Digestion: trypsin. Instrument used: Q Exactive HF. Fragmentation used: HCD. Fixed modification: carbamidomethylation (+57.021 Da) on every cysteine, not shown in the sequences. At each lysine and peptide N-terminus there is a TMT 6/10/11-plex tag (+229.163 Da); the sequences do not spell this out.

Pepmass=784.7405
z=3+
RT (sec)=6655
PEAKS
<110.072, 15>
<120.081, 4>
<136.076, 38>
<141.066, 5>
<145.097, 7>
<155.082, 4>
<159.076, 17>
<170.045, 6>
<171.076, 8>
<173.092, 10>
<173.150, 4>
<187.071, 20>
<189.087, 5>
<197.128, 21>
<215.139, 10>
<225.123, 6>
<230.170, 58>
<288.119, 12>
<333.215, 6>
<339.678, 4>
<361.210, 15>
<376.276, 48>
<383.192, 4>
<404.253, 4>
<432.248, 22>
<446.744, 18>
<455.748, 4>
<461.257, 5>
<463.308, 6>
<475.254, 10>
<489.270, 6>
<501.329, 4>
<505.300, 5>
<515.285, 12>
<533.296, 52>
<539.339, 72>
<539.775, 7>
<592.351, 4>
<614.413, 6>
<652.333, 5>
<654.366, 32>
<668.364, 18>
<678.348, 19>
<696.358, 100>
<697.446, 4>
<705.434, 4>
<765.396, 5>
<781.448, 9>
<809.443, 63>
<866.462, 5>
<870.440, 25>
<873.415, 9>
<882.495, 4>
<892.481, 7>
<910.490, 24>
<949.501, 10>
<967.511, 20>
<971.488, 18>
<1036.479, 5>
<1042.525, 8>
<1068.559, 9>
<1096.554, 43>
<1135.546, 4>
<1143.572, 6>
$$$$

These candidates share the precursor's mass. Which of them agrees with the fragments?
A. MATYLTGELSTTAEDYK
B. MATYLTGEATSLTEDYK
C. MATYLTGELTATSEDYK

(C)
Matching the b and y ions to the spectrum gives 12 for A, 11 for B and 15 for C.

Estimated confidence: 99%
Peaks accounted for: b4 696.358, y2 539.339, b5 809.443, intact tag 230.170, b3 533.296, y1 376.276, b8 1096.554, Y immonium 136.076, y3 654.366, y5 870.440, b6 910.490, b2 432.248, int LT-H2O 197.128, int GE 187.071, b7 967.511, b4-H2O 678.348, a4 668.364, y6 971.488, int TG 159.076, b1 361.210, int TGE 288.119, b3-H2O 515.285, int AT 173.092, int LT 215.139, b7-H2O 949.501, a5 781.448, a8 1068.559, int TS-H2O 171.076, y7 1042.525, b6-H2O 892.481, int AT-CO 145.097, y8 1143.572, a1 333.215, y4-H2O 765.396, int TG-H2O 141.066, a3 505.300, int TS 189.087, a2 404.253, a6 882.495, int AT-H2O 155.082